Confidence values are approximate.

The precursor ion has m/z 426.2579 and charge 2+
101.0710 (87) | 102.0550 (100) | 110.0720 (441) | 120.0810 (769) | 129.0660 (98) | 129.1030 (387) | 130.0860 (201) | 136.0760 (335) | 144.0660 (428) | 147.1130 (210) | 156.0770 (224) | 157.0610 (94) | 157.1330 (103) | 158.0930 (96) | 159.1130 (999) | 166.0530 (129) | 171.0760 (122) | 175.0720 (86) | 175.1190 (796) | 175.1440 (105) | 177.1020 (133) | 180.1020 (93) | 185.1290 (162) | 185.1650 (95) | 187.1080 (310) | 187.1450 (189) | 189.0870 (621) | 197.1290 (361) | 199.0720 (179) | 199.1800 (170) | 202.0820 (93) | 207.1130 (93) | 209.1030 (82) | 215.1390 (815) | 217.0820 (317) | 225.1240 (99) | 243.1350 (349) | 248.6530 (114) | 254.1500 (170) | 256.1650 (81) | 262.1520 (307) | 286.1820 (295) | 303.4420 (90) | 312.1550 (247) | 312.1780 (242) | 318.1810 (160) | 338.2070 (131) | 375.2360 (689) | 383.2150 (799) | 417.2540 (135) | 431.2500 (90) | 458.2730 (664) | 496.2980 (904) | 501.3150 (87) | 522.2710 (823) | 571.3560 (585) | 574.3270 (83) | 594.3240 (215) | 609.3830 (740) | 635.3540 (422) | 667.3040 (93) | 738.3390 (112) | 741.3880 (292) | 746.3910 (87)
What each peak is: 175.1190 y1 +R, 312.1780 y2 +H, 383.2150 y3 +A, 496.2980 y4 +L, 248.6530 y4²⁺, 609.3830 y5 +L, 243.1350 b2 +EL, 158.0930 y1-NH3, 225.1240 b2-H2O, 338.2070 b3-H2O, 102.0550 a1, 215.1390 a2, 417.2540 precursor-H2O²⁺, 110.0720 imm H
Suggested sequence: ELLLAHR
Estimated probability: 50%
Lower-ranked matches: EILLAHR (50%)
The sequence fits with Ile and with Leu.
Neutral mass: 850.501 Da

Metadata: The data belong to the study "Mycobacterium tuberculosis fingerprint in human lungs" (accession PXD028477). Species in the dataset: Homo sapiens and Mycobacterium tuberculosis H37Rv. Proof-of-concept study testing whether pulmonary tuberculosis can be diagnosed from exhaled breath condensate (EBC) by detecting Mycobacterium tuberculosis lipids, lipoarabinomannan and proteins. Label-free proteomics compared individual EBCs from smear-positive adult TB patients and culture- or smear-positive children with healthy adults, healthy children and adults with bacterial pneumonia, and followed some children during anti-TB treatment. enzyme=trypsin. The instrument in this experiment was Q Exactive HF-X.